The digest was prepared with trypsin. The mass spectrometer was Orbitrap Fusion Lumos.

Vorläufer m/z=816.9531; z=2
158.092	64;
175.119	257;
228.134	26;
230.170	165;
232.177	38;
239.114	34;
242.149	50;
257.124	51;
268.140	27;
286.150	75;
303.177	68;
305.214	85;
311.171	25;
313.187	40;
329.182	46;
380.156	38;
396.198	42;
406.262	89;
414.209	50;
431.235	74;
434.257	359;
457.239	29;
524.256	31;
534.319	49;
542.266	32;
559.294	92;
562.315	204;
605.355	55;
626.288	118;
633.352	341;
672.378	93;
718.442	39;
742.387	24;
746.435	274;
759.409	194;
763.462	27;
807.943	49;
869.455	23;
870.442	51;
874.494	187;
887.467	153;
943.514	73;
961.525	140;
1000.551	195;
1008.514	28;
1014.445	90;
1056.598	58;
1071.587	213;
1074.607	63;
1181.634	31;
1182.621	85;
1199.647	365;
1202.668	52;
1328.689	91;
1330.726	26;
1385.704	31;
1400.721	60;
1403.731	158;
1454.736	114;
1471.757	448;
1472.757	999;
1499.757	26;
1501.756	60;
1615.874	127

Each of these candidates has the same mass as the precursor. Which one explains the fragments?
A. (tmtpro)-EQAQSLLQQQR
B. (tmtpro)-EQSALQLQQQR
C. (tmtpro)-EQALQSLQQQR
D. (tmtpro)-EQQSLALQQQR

Choose C, (tmtpro)-EQALQSLQQQR.

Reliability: near certain
Explained peaks:
158.092: y1-NH3
175.119: y1
242.149: int. LQ
257.124: int. QQ
286.150: y2-NH3
303.177: y2
305.214: intact tag
311.171: int. LQS-H2O
313.187: int. QAL
329.182: int. LQS
406.262: a1
414.209: y3-NH3
431.235: y3
434.257: b1
457.239: int. QSLQ
534.319: a2
542.266: y4-NH3
559.294: y4
562.315: b2
605.355: a3
633.352: b3
672.378: y5
718.442: a4
742.387: y6-NH3
746.435: b4
759.409: y6
807.943: prec-H2O++
869.455: y7-H2O
870.442: y7-NH3
874.494: b5
887.467: y7
943.514: b6-H2O
961.525: b6
1000.551: y8
1056.598: b7-H2O
1071.587: y9
1074.607: b7
1181.634: y10-H2O
1182.621: y10-NH3
1199.647: y10
1202.668: b8
1330.726: b9